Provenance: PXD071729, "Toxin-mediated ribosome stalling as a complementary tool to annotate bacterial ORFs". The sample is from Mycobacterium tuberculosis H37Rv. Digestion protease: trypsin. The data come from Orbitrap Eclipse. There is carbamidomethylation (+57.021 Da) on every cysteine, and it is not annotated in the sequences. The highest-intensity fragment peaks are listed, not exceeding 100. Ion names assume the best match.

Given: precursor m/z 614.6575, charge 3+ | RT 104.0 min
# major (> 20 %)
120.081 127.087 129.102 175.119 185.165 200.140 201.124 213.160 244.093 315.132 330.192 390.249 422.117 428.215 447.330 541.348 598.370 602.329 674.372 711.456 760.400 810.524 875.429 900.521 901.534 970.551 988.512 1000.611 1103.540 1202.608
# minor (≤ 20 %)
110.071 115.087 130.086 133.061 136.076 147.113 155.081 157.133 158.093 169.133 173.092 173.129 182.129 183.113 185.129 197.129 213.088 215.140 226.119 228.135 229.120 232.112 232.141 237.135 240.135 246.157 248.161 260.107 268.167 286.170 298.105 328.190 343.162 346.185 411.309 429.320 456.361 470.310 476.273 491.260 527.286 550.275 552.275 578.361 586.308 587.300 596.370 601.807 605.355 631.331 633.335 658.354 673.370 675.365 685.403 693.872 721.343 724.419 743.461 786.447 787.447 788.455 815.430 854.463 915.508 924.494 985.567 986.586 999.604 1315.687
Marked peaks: 175.119 y1 | 390.249 y3 | 602.329 y5 | 760.400 y7 | 875.429 y8 | 988.512 y9 | 1103.540 y10 | 552.275 y10²⁺ | 1202.608 y11 | 601.807 y11²⁺ | 1315.687 y12 | 658.354 y12²⁺ | 693.872 y13²⁺ | 213.160 b2 | 328.190 b3 | 527.286 b5 | 854.463 b8 | 158.093 y1-NH3 | 185.165 a2 | 315.132 internal DQA | 343.162 internal VDQ | 428.215 internal DQAL
Ranking: {"LVDQALVDLDGTPDKSR": "99%"}
Mods: none; Formula: C78H132N22O29; Calculated monoisotopic mass: 1840.9531 Da; Mass error: -1.3 ppm; Bonds covered: 12 of 16; Residues whose order the peaks leave open: L1-V2, G11-T12, P13-D14, K15-S16
Likely interfering peptide: ASVCVLGPLVGR (2+), giving 232.141 y2 | 541.348 y5 | 598.370 y6 | 711.456 y7 | 810.524 y8 | 970.551 y9